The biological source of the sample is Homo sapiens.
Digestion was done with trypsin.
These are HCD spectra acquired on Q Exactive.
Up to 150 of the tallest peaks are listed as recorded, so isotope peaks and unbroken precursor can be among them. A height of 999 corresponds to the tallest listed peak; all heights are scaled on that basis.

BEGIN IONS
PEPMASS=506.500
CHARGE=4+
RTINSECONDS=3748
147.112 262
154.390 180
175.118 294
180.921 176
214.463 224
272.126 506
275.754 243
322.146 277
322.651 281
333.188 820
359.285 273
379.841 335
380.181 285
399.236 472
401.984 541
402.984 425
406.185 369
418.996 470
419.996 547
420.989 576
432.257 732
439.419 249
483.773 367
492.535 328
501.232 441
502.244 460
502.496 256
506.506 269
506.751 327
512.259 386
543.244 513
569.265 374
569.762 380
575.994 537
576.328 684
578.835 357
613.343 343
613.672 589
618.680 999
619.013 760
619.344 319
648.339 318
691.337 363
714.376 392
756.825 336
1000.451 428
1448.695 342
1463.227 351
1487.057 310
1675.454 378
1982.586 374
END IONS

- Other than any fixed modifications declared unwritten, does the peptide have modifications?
  Yes, report carbamidomethylation on C15.

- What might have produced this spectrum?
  {"RELLSDTAHLNETHC(+57.02)AR": "secure, 99%"}

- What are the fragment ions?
  175.12 = y1 +R; 406.19 = y3 +C(+57.02)A; 543.24 = y4 +H; 272.13 = y4++; 322.65 = y5++ +T; 1000.45 = y8 +LNE; 569.27 = y9++ +H; 379.84 = y9+++; 399.24 = b3 +REL; 714.38 = b6 +LSD; 512.26 = b9++ +TAH; 502.24 = prec-NH3++++; 502.50 = prec-NH3++++ iso1; 569.76 = y9++ iso1